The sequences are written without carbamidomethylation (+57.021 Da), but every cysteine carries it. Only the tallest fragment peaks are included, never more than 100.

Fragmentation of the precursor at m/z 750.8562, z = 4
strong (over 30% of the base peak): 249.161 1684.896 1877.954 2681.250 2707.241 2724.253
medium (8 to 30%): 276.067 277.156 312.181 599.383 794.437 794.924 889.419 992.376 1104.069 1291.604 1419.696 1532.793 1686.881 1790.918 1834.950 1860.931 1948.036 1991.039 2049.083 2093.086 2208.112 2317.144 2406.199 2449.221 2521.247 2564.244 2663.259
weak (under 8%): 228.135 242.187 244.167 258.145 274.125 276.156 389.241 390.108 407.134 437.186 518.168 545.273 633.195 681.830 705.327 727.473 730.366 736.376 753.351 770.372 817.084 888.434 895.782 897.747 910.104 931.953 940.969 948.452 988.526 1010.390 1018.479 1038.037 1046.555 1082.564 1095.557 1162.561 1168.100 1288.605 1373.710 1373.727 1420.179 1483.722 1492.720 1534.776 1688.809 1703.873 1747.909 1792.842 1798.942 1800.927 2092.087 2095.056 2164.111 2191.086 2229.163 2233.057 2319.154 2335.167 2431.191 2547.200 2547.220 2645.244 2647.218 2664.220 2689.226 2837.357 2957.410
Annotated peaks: y2 at 276.156; y3 at 389.241; y5 at 599.383; y6 at 727.473; y9 at 1162.561; y10 at 1291.604; y11 at 1419.696; y12 at 1532.793; y13 at 1703.873; y14 at 1790.918; y15 at 1877.954; y16 at 1991.039; y17 at 2092.087; y17(2+) at 1046.555; y18(2+) at 1104.069; y18(3+) at 736.376; y19 at 2335.167; y19(2+) at 1168.100; y20 at 2449.221; y20(3+) at 817.084; y21 at 2564.244; y22 at 2724.253; y23 at 2837.357; b2 at 277.156; b3 at 437.186; b8 at 1010.390; y2-H2O at 258.145; y13-NH3 at 1686.881; y15-NH3 at 1860.931; y17-NH3(2+) at 1038.037; y18-NH3(2+) at 1095.557; y19-H2O at 2317.144; y20-H2O at 2431.191; y21-NH3 at 2547.200; b8-H2O at 992.376; b22-H2O at 2707.241; a2 at 249.161; internal LK at 242.187; internal IC at 274.125; internal CD at 276.067; internal CDN at 390.108; internal CDNQ at 518.168
Sequence: YICDNQDTISSK[Carbamyl]LKECCDKPLLEK
Assignment confidence: 0.90
Could also be: none
Elemental formula: C125H206N34O45S3 | Theoretical neutral mass: 2999.4038 Da | Precursor mass error: -2.7 ppm | Matched intensity: 58% | Cleavages seen: 19 of 23 | From protein: Albumin (ALB, P02769) | Species: Bos taurus | Order not fixed by the main ion series: C16-D18, P20-L21, E23-K24

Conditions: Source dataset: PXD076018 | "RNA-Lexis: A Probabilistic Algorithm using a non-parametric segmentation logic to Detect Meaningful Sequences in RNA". Derived from Homo sapiens. The peptides result from digestion with trypsin. Run on Orbitrap Exploris 480. Where isotope peaks gave a fragment's charge, it was converted to its singly charged m/z.